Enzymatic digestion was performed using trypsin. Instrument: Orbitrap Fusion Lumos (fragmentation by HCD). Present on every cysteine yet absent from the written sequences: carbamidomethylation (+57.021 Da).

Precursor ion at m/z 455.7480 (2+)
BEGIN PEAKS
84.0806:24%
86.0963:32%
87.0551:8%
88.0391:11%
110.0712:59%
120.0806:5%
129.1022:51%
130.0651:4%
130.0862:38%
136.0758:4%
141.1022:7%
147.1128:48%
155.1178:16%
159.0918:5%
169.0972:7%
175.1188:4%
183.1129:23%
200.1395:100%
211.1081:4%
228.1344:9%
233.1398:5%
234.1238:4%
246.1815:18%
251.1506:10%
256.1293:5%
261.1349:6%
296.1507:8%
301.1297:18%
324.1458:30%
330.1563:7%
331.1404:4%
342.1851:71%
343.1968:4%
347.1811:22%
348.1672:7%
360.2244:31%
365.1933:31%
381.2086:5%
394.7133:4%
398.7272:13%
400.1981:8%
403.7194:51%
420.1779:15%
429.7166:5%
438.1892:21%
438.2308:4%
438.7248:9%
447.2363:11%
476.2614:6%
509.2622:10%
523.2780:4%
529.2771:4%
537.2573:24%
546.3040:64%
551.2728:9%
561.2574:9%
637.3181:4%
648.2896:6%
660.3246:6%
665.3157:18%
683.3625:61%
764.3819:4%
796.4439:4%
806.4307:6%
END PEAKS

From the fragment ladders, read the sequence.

Given a precursor m/z of 455.7480 and a charge of 2+, the neutral mass equals 909.481 Da.

y ladder, read from the C-terminal end, beginning with water plus a proton (19.018):
y1 147.1128: +128.0950 = K
y2 246.1815: +99.0687 = V
y3 360.2244: +114.0429 = N
y4 546.3040: +186.0796 = W
y5 683.3625: +137.0585 = H
y6 796.4439: +113.0814 = L/I
How far from the last y ion to MH+? 114.04 = N

Stepping through the b ions from the N-terminus, beginning from a proton (1.007):
b2 228.1344: +227.1271 = tentatively A + R, or L/I + N, or Q + V, order unknown
b3 365.1933: +137.0589 = H
b4 551.2728: +186.0795 = W
b5 665.3157: +114.0429 = N
b6 764.3819: +99.0662 = V
From: last b ion; to: whole peptide (MH+ - H2O); difference: 128.10 = K

Result: NLHWNVK, 909.482 Da (calculated). The masses do not tell L from I, so that choice is not read from the ladders.

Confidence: 99%
Peak identities: 147.1128: y1 +K, 246.1815: y2 +V, 360.2244: y3 +N, 546.3040: y4 +W, 683.3625: y5 +H, 342.1851: y5++, 796.4439: y6 +L, 398.7272: y6++, 228.1344: b2 +NL, 365.1933: b3 +H, 551.2728: b4 +W, 665.3157: b5 +N, 764.3819: b6 +V, 129.1022: y1-H2O, 130.0862: y1-NH3, 343.1968: y3-NH3, 529.2771: y4-NH3, 211.1081: b2-NH3, 347.1811: b3-H2O, 348.1672: b3-NH3, 648.2896: b5-NH3, 87.0551: a1, 200.1395: a2, 523.2780: a4, 637.3181: a5, 447.2363: parent-NH3++, 251.1506: int(LH), 296.1507: int(HW-CO), 301.1297: int(WN), 324.1458: int(HW), 400.1981: int(WNV), 438.1892: int(HWN), 537.2573: int(HWNV), 84.0806: immonium K-NH3, 86.0963: immonium L/I, 110.0712: immonium H, 159.0918: immonium W